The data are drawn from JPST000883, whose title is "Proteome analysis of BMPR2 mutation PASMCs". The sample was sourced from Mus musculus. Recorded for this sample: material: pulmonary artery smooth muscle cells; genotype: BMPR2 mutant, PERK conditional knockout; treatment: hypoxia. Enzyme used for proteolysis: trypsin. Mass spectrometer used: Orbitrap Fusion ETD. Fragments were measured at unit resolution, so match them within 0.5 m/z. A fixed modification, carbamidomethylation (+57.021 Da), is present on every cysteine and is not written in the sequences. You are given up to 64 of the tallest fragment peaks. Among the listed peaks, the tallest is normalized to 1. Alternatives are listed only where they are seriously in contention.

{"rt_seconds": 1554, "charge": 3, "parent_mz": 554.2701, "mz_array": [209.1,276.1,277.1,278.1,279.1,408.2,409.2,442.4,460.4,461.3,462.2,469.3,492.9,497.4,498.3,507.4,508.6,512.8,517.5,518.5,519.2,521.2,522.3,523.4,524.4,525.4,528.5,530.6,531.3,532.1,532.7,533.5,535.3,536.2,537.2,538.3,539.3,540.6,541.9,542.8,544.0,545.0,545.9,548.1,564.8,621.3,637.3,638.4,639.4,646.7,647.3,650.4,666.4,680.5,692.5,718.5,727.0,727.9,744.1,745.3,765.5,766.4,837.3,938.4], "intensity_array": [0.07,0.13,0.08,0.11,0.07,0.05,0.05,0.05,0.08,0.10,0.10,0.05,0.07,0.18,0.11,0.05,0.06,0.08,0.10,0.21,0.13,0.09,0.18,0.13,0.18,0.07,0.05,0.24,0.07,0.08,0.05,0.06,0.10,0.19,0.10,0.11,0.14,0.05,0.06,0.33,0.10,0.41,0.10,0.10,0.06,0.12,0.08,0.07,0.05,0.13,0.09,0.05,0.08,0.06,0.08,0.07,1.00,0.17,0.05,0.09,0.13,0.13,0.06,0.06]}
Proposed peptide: AHCQNRDLSQYIR
ID confidence: 95%
Chemical formula: C68H109N25O22S | Explained intensity: 17% | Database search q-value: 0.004 | Protein's organism: Mus musculus | Order not fixed by the main ion series: A1-H2, C3-L8, Q10-I12
Marked peaks:
  666.4 y(5)
  727.0 y(11) 2+
  209.1 b(2)
  541.9 b(9) 2+
  744.1 b(12) 2+